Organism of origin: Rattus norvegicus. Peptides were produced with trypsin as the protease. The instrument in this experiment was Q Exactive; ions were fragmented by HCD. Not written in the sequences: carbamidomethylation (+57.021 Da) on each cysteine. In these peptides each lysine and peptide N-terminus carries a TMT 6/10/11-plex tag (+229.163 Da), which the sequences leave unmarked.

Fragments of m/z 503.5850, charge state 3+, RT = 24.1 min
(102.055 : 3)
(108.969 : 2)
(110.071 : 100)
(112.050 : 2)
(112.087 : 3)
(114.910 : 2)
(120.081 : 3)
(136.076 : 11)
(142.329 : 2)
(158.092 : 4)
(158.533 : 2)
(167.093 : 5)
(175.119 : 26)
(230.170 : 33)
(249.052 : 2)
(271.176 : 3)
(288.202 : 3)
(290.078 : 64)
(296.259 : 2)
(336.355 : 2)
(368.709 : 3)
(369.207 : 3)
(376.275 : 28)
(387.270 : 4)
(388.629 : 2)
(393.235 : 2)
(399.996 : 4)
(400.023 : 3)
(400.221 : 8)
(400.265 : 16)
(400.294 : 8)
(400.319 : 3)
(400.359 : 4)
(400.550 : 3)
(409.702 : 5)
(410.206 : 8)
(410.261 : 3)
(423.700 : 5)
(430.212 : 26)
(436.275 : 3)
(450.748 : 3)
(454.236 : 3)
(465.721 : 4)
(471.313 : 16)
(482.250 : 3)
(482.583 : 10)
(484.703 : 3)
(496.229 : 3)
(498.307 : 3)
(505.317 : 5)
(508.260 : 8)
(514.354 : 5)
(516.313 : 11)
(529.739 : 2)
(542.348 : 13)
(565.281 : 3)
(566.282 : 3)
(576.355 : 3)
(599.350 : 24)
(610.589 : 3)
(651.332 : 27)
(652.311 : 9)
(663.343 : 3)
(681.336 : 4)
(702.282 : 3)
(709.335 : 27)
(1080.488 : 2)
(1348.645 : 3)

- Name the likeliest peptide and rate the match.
  YDGSGHM(+15.99)EVLR
Assignment confidence: almost certain

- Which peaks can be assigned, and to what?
  102.055 imm. E; 110.071 imm. H; 112.087 imm. R-NH3; 136.076 imm. Y; 158.092 y1-NH3; 175.119 y1; 230.170 tag ion; 271.176 y2-NH3; 288.202 y2; 387.270 y3; 393.235 b1; 423.700 b6(2+); 482.250 precursor-CH4SO(3+); 498.307 y4-H2O; 508.260 b2; 516.313 y4; 565.281 b3; 599.350 y5-CH4SO; 652.311 b4; 663.343 y5; 681.336 a5; 709.335 b5